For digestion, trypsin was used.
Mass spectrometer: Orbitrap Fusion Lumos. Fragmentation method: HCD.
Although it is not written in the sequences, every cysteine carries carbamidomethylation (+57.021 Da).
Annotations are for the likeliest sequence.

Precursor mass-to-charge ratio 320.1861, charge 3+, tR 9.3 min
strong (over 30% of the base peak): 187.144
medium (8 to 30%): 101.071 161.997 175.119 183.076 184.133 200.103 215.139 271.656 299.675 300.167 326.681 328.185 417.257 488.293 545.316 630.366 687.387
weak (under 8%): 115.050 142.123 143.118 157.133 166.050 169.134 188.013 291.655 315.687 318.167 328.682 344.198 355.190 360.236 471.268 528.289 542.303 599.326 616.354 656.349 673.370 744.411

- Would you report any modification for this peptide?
  Yes, this peptide carries a diglycine remnant of ubiquitin on K6.

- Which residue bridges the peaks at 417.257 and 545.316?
  The difference is 128.059, which corresponds to glutamine (Q), residue mass 128.059.

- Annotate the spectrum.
  175.119 y1 +R; 417.257 y2 +K(+114.04); 545.316 y3 +Q; 673.370 y4 +Q; 744.411 y5 +A; 215.139 b2 +TL; 528.289 y3-NH3; 656.349 y4-NH3; 328.682 y4-NH3²⁺; 187.144 a2; 200.103 internal AQ; 101.071 imm Q

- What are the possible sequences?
    TLAQQK(+114.04)R, firm

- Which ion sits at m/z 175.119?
  m/z 175.119 is due to y1, that is, the last residue (R), charge 1+.

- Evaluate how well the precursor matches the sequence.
  Calc. m/z 320.1858, error +0.9 ppm.